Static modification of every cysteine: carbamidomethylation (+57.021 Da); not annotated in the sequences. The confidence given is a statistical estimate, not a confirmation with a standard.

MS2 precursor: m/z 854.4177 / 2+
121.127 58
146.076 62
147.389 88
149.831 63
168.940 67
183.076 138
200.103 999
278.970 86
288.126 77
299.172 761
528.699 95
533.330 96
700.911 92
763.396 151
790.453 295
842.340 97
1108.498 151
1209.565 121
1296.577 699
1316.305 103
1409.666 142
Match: AQVISTSEEN(+0.98)DTSVVK (prob. 0.85)
Mods: deamidation on N10
Elemental formula: C70H118N18O31
Monoisotopic mass: 1706.8210 Da
Precursor error: -0.1 ppm
Explained intensity: 73%
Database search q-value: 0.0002
Species: Trichoplusia ni
Precursor neutral mass: 1706.821 Da
Order not fixed by the main ion series: A1-Q2, S7-E9, N10-D11, T12-K16
Assignments:
y5 533.33
y7 763.40
y10 1108.50
y11 1209.57
y12 1296.58
y13 1409.67
b2 200.10
b3 299.17
b2-17 183.08

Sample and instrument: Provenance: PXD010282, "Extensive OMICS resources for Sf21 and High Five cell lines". Species in the dataset: Spodoptera frugiperda and Trichoplusia ni. The sample: strain: High Five; material: cells; extract: tryptic peptides, high pH reversed-phase prefractionated; method: MaxQuant Andromeda peak list, HCD FTMS. Protein cleavage by trypsin. Where isotope peaks gave a fragment's charge, it was converted to its singly charged m/z.